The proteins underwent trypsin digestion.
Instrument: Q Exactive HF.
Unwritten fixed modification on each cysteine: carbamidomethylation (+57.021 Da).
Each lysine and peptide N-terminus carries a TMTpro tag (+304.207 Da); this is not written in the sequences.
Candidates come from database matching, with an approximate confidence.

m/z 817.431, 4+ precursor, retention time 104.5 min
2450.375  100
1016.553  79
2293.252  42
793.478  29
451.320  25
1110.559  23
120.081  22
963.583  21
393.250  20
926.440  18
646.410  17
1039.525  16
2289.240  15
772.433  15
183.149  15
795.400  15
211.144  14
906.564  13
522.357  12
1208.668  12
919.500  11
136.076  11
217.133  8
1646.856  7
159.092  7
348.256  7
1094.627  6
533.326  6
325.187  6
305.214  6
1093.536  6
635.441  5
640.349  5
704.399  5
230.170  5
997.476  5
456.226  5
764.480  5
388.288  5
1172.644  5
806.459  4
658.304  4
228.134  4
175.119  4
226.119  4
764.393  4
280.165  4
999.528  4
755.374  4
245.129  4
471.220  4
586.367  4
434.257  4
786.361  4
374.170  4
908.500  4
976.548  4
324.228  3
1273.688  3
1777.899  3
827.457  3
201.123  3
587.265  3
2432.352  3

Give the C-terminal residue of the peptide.
It is arginine (R).

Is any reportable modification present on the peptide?
The answer is no.

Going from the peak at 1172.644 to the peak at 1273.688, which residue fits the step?
Gap 101.044: threonine (T), residue mass 101.048.

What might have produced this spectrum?
EVLFLGMNPGPFGMAQTGVPFGEVNVVR
How sure: high, 99%

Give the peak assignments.
mz,ion
175.12,y1
586.37,y5
772.43,y7
919.50,y8
1016.55,y9
1172.64,y11
1273.69,y12
434.26,b1
533.33,b2
646.41,b3
793.48,b4
906.56,b5
963.58,b6
1094.63,b7
1208.67,b8
999.53,y9-NH3
1646.86,b13-NH3
1777.90,b14-NH3
456.23,PGPFG internal
587.27,PGPFGM internal
120.08,immonium F
305.21,tag ion